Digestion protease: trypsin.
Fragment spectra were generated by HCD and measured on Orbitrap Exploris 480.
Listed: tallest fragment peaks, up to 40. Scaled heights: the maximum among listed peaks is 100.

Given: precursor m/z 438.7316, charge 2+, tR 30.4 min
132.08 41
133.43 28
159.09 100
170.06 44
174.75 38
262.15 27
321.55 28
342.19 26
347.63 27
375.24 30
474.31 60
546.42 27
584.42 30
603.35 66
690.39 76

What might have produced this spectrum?
WSEVISR
ID confidence: 0.99

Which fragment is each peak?
immonium W (159.09) | y2 (262.15) | y3 (375.24) | y4 (474.31) | y5 (603.35) | y6 (690.39)

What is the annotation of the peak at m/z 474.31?
m/z 474.31 represents y4, namely the last 4 residues (VISR), charge 1+.